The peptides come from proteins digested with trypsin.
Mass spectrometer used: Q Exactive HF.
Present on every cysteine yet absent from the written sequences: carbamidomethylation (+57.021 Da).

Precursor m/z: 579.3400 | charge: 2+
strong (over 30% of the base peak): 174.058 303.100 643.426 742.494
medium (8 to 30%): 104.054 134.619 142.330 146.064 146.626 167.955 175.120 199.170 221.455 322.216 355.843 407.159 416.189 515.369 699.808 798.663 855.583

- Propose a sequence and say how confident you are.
  [Acetyl]-MELVQVLKR
Estimated confidence: 99%

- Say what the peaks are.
  104.05	Imm-M
146.06	a1
174.06	b1
175.12	y1
303.10	b2
322.22	y5(2+)
416.19	b3
515.37	y4
643.43	y5
742.49	y6
855.58	y7

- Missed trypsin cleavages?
  1, located after K8.

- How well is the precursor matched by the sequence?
  The error is +1.4 ppm relative to the theoretical m/z of 579.3392.

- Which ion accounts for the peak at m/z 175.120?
  m/z 175.120, ion y1, the last residue (R), charge 1+.

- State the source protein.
  NADH dehydrogenase [ubiquinone] 1 alpha subcomplex subunit 12 (NDUFA12, Q9UI09), residues 1 to 9.